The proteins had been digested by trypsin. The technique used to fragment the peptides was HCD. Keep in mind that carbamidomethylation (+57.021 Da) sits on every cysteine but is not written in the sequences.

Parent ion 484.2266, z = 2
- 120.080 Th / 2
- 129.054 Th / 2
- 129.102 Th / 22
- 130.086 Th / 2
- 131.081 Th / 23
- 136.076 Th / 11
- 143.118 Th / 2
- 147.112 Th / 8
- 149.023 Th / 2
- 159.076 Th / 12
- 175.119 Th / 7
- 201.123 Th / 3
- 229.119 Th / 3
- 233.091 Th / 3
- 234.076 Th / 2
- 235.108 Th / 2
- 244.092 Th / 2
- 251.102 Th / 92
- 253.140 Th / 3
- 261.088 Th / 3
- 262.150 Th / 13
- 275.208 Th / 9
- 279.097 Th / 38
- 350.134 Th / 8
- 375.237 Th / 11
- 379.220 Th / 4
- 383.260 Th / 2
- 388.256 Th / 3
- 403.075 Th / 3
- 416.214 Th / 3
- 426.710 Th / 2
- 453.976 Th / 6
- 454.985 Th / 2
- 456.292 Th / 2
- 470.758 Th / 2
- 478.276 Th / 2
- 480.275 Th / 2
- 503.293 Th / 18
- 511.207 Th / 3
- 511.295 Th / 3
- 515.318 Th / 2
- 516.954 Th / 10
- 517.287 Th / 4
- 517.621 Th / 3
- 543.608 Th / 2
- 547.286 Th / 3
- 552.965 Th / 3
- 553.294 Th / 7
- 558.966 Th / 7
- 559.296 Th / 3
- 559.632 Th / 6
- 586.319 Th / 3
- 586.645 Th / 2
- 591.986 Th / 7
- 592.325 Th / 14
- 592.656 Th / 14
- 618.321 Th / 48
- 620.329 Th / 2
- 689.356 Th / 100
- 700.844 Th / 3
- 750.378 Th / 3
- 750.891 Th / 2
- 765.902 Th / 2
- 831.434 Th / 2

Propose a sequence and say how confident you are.
N(deam)YADQISR [very high]

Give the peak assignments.
175.119	y1
262.150	y2
375.237	y3
503.293	y4
618.321	y5
689.356	y6
426.710	y7++
279.097	b2
350.134	b3
261.088	b2-H2O
251.102	a2
201.123	IS internal
235.108	YA internal
244.092	DQ internal
136.076	imm(Y)

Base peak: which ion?
mz=689.356; ion=y6; description=the last 6 residues (ADQISR), charge 1+

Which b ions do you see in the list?
b2 and b3.

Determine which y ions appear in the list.
y1, y2, y3, y4, y5, y6 and y7.

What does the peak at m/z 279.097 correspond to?
That peak, m/z 279.097, is b2: the first 2 residues (NY), charge 1+.